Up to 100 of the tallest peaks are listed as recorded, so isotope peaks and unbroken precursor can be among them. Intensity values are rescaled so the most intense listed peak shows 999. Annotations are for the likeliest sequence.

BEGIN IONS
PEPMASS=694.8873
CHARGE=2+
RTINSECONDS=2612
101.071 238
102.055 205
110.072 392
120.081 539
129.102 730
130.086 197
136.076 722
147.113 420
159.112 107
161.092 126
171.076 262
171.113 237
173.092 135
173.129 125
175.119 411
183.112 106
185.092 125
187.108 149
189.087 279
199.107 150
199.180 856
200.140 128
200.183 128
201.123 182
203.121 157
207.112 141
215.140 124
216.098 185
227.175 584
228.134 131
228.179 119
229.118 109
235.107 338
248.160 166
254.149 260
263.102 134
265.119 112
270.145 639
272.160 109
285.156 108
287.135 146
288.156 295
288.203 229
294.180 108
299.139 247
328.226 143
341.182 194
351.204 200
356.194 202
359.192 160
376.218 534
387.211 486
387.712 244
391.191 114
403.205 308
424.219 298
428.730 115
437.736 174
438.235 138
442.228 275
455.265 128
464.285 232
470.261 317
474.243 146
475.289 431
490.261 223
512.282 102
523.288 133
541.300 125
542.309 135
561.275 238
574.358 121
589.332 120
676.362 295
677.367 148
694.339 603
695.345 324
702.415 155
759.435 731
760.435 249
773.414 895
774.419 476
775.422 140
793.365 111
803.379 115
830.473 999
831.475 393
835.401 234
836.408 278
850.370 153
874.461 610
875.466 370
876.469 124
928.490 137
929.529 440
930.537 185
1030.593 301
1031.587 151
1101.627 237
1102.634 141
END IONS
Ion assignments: 147.113 y1, 248.160 y2, 376.218 y4, 475.289 y5, 574.358 y6, 702.415 y8, 759.435 y9, 830.473 y10, 929.529 y11, 1030.593 y12, 1101.627 y13, 189.087 b2, 288.156 b3, 359.192 b4, 129.102 y1-H2O, 130.086 y1-NH3, 542.309 y13-H2O++, 171.076 b2-H2O, 270.145 b3-H2O, 341.182 b4-H2O, 442.228 b5-H2O, 541.300 b6-H2O, 161.092 a2, 228.134 internal VAG, 254.149 internal VAT-H2O, 272.160 internal VAT, 285.156 internal VAGG, 760.435 y9 isotope, 831.475 y10 isotope, 930.537 y11 isotope, 1102.634 y13 isotope
Rank 1: TSVATVAGGAVVGATK (prob. 0.90)
Molecular formula: C59H105N17O21
Calculated mass: 1387.7671 Da
Matched intensity: 36%
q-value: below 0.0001
Protein match: 205 kDa microtubule-associated protein (Map205, P23226)
Protein's organism: Drosophila melanogaster
Observed mass: 1387.760 Da

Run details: Species: Drosophila melanogaster. Proteolysis was carried out with trypsin. Precursors were fragmented using HCD; instrument: Q Exactive.